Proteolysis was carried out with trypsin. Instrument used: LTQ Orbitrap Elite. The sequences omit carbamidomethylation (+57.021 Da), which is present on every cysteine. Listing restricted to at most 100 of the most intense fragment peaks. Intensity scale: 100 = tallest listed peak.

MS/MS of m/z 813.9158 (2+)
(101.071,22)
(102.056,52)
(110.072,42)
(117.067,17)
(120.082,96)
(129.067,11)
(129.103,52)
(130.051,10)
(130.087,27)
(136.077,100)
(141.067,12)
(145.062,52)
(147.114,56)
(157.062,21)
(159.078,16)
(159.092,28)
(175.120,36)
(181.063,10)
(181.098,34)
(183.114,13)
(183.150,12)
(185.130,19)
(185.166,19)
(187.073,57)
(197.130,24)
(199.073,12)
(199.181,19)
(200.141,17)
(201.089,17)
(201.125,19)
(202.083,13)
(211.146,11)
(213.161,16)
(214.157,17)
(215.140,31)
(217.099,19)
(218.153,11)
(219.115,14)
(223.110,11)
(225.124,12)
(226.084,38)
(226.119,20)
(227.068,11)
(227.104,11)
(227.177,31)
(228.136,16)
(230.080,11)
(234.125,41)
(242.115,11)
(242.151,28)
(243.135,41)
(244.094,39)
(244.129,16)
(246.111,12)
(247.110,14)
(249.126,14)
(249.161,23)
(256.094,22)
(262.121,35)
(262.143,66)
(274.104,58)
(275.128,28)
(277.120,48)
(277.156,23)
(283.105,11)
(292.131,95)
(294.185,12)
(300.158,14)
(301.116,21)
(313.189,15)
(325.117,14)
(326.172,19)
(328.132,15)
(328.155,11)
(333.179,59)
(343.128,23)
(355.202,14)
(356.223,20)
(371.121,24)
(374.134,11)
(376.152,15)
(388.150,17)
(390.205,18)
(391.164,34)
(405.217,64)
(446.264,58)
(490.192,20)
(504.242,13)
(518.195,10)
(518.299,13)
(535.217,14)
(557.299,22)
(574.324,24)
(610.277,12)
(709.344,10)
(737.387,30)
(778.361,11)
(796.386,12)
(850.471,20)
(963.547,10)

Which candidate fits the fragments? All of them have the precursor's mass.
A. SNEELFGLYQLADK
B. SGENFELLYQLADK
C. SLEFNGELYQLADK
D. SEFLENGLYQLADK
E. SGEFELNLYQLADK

Pick B, SGENFELLYQLADK. Matched b and y ions by option: 8 for A, 11 for B, 8 for C, 7 for D and 9 for E.

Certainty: 99%
Assigned peaks: y1 147.114 | y2 262.143 | y3 333.179 | y4 446.264 | y5 574.324 | y6 737.387 | y7 850.471 | b2 145.062 | b3 274.104 | b4 388.150 | b5 535.217 | y1-H2O 129.103 | y1-NH3 130.087 | y2-H2O 244.129 | y5-NH3 557.299 | b3-H2O 256.094 | b4-NH3 371.121 | b5-NH3 518.195 | a2 117.067 | a3 246.111 | internal-GEN-H2O 283.105 | internal-LAD 300.158 | internal-GEN 301.116 | internal-QLA 313.189 | internal-ELL 356.223 | internal-FEL 390.205 | internal-ENF 391.164 | internal-LYQ 405.217 | internal-LLYQ 518.299 | immonium Q 101.071 | immonium E 102.056 | immonium F 120.082 | immonium Y 136.077